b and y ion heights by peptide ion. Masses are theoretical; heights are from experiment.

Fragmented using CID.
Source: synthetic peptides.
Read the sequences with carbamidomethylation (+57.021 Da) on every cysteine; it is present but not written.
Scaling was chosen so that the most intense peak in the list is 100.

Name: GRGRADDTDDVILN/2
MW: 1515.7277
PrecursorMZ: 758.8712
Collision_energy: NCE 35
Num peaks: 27
246.145 2 y2
271.151 3 b3
359.229 2 y3
364.675 15 b7(2+)
415.199 2 b8(2+)
427.252 5 b4
458.297 3 y4
472.713 36 b9(2+)
498.290 5 b5
530.226 100 b10(2+)
573.324 3 y5
579.760 28 b11(2+)
613.316 24 b6
636.302 27 b12(2+)
652.310 5 y12(2+)
688.351 3 y6
692.844 73 b13(2+)
728.343 41 b7
730.360 9 y13(2+)
789.399 6 y7
829.391 3 b8
904.426 4 y8
944.418 12 b9
1019.453 3 y9
1059.445 9 b10
1158.513 4 b11
1303.612 2 y12

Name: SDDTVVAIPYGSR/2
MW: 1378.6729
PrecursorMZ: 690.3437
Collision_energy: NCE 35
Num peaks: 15
318.093 2 b3
319.172 2 y3
419.141 3 b4
482.236 5 y4
518.209 21 b5
579.289 100 y5
589.314 4 y11(2+)
617.278 18 b6
763.410 43 y7
801.399 60 b8
862.478 64 y8
898.452 1 b9
961.547 5 y9
1061.515 2 b10
1062.594 2 y10

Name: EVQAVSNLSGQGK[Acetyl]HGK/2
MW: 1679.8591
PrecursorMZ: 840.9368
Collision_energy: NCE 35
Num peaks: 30
341.193 26 y3
357.177 12 b3
428.214 27 b4
511.299 7 y4
527.282 12 b5
534.283 2 y10(2+)
568.320 19 y5
577.799 3 y11(2+)
614.314 4 b6
627.333 5 y12(2+)
662.852 11 y13(2+)
670.844 5 b13(2+)
696.379 4 y6
726.881 16 y14(2+)
728.357 3 b7
739.373 2 b14(2+)
753.400 33 y7
767.884 5 b15(2+)
776.416 31 y15(2+)
928.473 4 b9
953.516 23 y9
985.495 3 b10
1067.559 27 y10
1113.553 2 b11
1154.591 100 y11
1253.660 20 y12
1324.697 12 y13
1340.680 6 b13
1477.739 7 b14
1534.761 2 b15

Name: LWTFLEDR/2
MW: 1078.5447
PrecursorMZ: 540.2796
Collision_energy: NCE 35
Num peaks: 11
175.119 1 y1
290.146 5 y2
300.171 43 b2
401.218 11 b3
419.188 11 y3
483.738 3 y7(2+)
661.371 5 b5
679.341 20 y5
780.389 100 y6
790.413 2 b6
966.468 2 y7

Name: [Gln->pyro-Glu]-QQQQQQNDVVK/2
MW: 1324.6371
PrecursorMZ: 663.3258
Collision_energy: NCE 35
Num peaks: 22
240.098 15 b2
246.181 23 y2
287.663 3 y5(2+)
345.250 37 y3
351.693 12 y6(2+)
368.156 53 b3
415.722 3 y7(2+)
460.277 31 y4
479.751 14 y8(2+)
496.215 57 b4
543.781 74 y9(2+)
574.320 69 y5
624.274 93 b5
702.378 76 y6
752.332 38 b6
830.437 89 y7
866.375 25 b7
958.495 36 y8
981.402 26 b8
1080.470 61 b9
1086.554 3 y9
1179.539 100 b10

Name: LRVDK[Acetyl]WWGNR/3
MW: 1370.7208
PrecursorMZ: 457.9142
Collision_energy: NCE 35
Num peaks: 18
175.119 2 y1
266.635 19 y4(2+)
270.192 2 b2
289.162 3 y2
327.700 15 b5(2+)
346.183 79 y3
359.675 9 y5(2+)
420.740 69 b6(2+)
444.727 3 y6(2+)
484.288 2 b4
502.241 1 y7(2+)
513.780 100 b7(2+)
532.263 57 y4
542.290 4 b8(2+)
551.775 2 y8(2+)
654.393 18 b5
718.342 8 y5
840.473 18 b6

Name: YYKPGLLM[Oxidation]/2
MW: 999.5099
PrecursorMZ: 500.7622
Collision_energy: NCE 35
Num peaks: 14
166.053 11 y1
279.137 12 y2
327.134 28 b2
392.221 4 y3
418.239 4 b7(2+)
419.231 2 y7(2+)
449.243 2 y4
455.229 14 b3
546.296 65 y5
609.303 3 b5
674.391 100 y6
722.387 13 b6
835.471 22 b7
837.454 9 y7

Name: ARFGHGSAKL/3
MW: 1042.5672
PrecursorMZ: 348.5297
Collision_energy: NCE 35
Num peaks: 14
132.102 17 y1
285.151 73 b5(2+)
306.677 2 y6(2+)
313.662 15 b6(2+)
331.234 5 y3
357.178 10 b7(2+)
392.696 22 b8(2+)
408.722 5 y8(2+)
418.266 7 y4
432.235 5 b4
456.744 100 b9(2+)
475.287 44 y5
569.294 5 b5
784.385 5 b8

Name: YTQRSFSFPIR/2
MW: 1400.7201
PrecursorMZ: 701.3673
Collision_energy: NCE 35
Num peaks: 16
265.118 3 b2
385.256 35 y3
505.283 10 y8(2+)
532.324 32 y4
549.278 23 b4
557.769 3 b9(2+)
569.312 16 y9(2+)
614.311 13 b10(2+)
619.356 52 y5
636.310 13 b5
766.425 42 y6
783.378 10 b6
853.457 90 y7
870.410 61 b7
1017.479 100 b8
1227.616 71 b10

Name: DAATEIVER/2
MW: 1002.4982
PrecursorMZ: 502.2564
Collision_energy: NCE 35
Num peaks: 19
175.119 27 y1
187.071 43 b2
258.108 37 b3
258.661 24 y4(2+)
304.162 36 y2
323.182 1 y5(2+)
359.156 39 b4
373.706 5 y6(2+)
403.230 59 y3
409.224 32 y7(2+)
444.743 4 y8(2+)
488.199 30 b5
516.314 60 y4
601.283 32 b6
645.357 78 y5
700.351 22 b7
746.404 100 y6
817.441 61 y7
829.394 12 b8

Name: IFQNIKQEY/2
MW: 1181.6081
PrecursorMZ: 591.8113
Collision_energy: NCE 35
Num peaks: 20
182.081 17 y1
261.160 25 b2
311.124 6 y2
340.684 1 y5(2+)
389.218 17 b3
436.753 5 b7(2+)
439.182 10 y3
461.735 27 y7(2+)
501.274 100 b8(2+)
503.261 21 b4
535.269 18 y8(2+)
567.277 84 y4
616.345 50 b5
680.361 17 y5
744.440 9 b6
794.404 48 y6
872.499 27 b7
922.463 50 y7
1001.541 51 b8
1069.531 6 y8

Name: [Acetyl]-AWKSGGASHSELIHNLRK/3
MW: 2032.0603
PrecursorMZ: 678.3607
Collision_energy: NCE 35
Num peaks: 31
300.134 2 b2
315.156 6 b6(2+)
334.204 3 y5(2+)
428.229 2 b3
447.288 2 y7(2+)
462.720 3 b9(2+)
506.236 3 b10(2+)
515.261 4 b4
530.341 7 y4
555.325 4 y9(2+)
570.757 8 b11(2+)
572.283 4 b5
623.854 3 y10(2+)
627.299 9 b12(2+)
629.304 13 b6
667.400 20 y5
702.889 3 y12(2+)
731.400 6 y13(2+)
752.371 4 b14(2+)
759.910 29 y14(2+)
780.484 6 y6
803.426 100 y15(2+)
809.392 2 b15(2+)
865.934 2 b16(2+)
867.474 17 y16(2+)
893.568 4 y7
924.432 2 b9
943.985 4 b17(2+)
960.514 1 y17(2+)
1022.611 2 y8
1109.643 3 y9

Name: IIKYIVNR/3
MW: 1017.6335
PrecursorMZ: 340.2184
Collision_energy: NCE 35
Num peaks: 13
175.119 2 y1
194.619 4 y3(2+)
227.175 10 b2
289.162 22 y2
316.213 3 b5(2+)
365.747 3 b6(2+)
388.230 31 y3
396.740 100 y6(2+)
453.282 67 y7(2+)
501.314 3 y4
518.334 2 b4
631.418 4 b5
664.378 11 y5

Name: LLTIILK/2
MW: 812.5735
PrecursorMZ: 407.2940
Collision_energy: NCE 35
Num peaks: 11
147.113 1 y1
227.175 32 b2
260.197 2 y2
328.223 3 b3
373.281 2 y3
441.307 1 b4
486.365 4 y4
554.391 1 b5
587.413 100 y5
667.475 2 b6
700.497 7 y6